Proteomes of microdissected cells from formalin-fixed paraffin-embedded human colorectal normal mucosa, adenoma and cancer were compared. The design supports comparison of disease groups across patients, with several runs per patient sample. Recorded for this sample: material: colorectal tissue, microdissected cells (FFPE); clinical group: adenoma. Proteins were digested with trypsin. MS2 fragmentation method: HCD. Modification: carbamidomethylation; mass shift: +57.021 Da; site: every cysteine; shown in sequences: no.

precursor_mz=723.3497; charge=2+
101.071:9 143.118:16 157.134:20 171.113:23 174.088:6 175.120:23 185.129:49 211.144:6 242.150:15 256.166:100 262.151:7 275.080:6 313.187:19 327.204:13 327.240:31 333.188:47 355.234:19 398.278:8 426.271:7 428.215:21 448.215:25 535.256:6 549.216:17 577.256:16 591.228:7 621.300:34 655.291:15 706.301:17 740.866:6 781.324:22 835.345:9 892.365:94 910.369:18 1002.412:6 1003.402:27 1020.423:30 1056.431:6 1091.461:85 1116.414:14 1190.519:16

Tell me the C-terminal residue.
Arginine (R).

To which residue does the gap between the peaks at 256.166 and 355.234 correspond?
gap=99.068; residue=valine (V); residue mass=99.068

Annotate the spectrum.
y1 175.120 | y2 262.151 | y3 333.188 | y4 448.215 | y5 577.256 | y6 706.301 | y7 835.345 | y8 892.365 | y9 1020.423 | y10 1091.461 | b2 185.129 | b3 256.166 | b4 355.234 | b5 426.271 | y9-H2O 1002.412 | y9-NH3 1003.402 | a2 157.134 | a4 327.240 | a5 398.278 | int. AV-CO 143.118 | int. AV 171.113 | int. AAV 242.150 | int. AAVA 313.187 | immonium Q 101.071

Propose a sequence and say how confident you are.
LAAVAQGEEEN[Deamidated]ASR, secure, 99%

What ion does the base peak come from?
m/z 256.166 is due to b3, that is, the first 3 residues (LAA), charge 1+.